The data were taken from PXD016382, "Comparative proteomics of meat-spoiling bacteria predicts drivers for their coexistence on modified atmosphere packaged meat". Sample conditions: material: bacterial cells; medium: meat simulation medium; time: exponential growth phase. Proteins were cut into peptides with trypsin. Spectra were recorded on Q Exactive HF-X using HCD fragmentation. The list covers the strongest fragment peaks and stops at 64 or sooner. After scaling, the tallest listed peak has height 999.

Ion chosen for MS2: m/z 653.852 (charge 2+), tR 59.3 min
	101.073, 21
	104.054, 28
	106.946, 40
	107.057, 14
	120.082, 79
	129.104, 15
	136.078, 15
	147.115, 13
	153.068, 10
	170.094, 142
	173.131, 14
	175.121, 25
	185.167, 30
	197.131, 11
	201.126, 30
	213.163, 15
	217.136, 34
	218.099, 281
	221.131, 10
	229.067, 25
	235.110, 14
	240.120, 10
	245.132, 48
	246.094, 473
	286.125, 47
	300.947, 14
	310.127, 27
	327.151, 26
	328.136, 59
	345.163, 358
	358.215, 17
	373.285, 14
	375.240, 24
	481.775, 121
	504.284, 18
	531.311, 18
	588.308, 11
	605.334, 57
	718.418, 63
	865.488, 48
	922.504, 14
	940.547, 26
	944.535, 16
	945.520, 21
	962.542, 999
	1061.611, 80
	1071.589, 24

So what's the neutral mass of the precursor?
The m/z less the proton mass (1.00728), all multiplied by 2, is 1305.689 Da.

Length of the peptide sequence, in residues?
11 amino acid residues.

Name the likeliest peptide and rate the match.
NMVPFLTELSR
Confidence in the match: secure
Also possible: none close

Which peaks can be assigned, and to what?
104.054 -> imm M; 120.082 -> imm F; 173.131 -> int(LS-28); 175.121 -> y1; 197.131 -> int(VP); 201.126 -> int(LS); 217.136 -> int(PF-28); 218.099 -> a2; 229.067 -> b2-17; 245.132 -> int(PF); 246.094 -> b2; 327.151 -> b3-18; 328.136 -> b3-17; 345.163 -> b3; 358.215 -> y3-17; 375.240 -> y3; 481.775 -> y8^2; 504.284 -> y4; 531.311 -> y9^2; 588.308 -> y5-17; 605.334 -> y5; 718.418 -> y6; 865.488 -> y7; 944.535 -> y8-18; 945.520 -> y8-17; 962.542 -> y8; 1061.611 -> y9

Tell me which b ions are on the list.
b2 and b3.

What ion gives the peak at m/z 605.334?
The ion observed at m/z 605.334 is y5. It represents the last 5 residues (TELSR), charge 1+.

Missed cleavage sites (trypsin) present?
Missed cleavages: none.

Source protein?
Bacteriocin immunity protein (KII88_04695, A0AB35FZ65, Leuconostoc gelidum), residues 65 to 75.